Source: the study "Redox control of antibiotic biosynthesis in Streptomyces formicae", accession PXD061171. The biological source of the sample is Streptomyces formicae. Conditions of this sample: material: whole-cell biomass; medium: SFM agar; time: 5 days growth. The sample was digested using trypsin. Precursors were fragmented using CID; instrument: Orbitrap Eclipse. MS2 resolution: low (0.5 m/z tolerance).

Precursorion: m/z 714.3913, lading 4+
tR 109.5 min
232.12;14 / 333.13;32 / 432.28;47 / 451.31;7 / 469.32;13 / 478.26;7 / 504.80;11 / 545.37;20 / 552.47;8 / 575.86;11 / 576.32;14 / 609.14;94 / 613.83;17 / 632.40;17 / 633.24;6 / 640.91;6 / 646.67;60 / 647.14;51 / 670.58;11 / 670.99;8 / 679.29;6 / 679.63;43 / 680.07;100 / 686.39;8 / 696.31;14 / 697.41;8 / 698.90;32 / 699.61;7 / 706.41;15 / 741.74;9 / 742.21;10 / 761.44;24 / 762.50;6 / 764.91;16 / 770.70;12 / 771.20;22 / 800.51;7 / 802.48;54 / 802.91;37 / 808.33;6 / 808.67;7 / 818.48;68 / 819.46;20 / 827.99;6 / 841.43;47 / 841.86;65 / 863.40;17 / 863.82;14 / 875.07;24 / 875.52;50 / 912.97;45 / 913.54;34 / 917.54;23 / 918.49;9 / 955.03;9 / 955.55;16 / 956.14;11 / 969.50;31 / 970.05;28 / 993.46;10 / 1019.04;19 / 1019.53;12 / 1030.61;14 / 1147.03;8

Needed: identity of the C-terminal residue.
Arginine, R.

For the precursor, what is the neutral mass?
2853.536 Da [(m/z − 1.00728) × 4].

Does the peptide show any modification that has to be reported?
Yes. Mods: a TMTpro tag on the N-terminus.

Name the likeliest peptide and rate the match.
#1 [TMTpro]-GPHDLIAFANAGADAVLVGESLVTGR	secure

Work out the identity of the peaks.
232.12 (y2+); 333.13 (y3+); 432.28 (y4+); 545.37 (y5+); 632.40 (y6+); 761.44 (y7+); 818.48 (y8+); 917.54 (y9+); 1030.61 (y10+); 469.32 (b6++); 504.80 (b7++); 613.83 (b9++); 670.99 (b10++); 706.41 (b11++); 770.70 (b13++); 827.99 (b14++); 863.40 (b15++); 912.97 (b16++); 969.50 (b17++); 1019.04 (b18++); 800.51 (y8-H2O+); 633.24 (y6+ iso1); 762.50 (y7+ iso1); 819.46 (y8+ iso1); 918.49 (y9+ iso1)

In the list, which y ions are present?
y2, y3, y4, y5, y6, y7, y8, y9 and y10.